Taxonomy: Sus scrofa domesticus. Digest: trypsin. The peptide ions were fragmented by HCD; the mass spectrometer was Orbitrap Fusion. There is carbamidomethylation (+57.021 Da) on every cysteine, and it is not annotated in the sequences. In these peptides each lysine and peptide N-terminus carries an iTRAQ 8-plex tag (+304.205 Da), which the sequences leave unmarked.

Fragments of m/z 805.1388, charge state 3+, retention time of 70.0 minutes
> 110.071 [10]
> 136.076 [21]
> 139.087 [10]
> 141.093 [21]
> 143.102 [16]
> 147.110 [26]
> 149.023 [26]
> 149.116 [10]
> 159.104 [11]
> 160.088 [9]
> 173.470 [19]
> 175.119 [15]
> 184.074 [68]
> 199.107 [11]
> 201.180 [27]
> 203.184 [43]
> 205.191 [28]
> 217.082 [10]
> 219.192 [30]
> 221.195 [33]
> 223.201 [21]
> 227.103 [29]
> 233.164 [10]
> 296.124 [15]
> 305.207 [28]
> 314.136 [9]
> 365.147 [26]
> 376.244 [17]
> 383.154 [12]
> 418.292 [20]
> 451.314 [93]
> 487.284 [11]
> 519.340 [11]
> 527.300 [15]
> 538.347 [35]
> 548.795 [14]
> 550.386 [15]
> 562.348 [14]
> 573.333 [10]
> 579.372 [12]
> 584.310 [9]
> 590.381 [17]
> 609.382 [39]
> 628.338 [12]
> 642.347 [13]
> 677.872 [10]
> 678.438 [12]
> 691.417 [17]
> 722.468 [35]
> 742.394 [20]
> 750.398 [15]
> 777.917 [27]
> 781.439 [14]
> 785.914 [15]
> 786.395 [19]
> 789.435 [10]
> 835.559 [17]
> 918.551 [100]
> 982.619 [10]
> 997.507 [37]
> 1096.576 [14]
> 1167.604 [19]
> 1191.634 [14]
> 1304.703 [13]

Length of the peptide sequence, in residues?
It contains 17 residues.

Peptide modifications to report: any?
No, there is none to report.

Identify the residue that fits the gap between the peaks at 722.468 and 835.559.
It works out to 113.091, which fits leucine or isoleucine (L/I) (residue mass 113.084).

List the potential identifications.
1. TLATLNPESSLFIIASK (prob. 98%)

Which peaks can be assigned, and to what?
* 918.551 = b6+
* 451.314 = y1+
* 609.382 = y3+
* 722.468 = y4+
* 538.347 = y2+
* 691.417 = b4+
* 835.559 = y5+
* 590.381 = b3+
* 519.340 = b2+
* 982.619 = y6+

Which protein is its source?
Glucose-6-phosphate isomerase (GPI, P08059), residues 195 to 211; the same sequence is also encoded elsewhere (other genes: 1).

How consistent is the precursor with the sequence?
Calculation gives m/z 805.1436, hence an error of -5.9 ppm.

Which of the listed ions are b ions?
b2, b3, b4 and b6.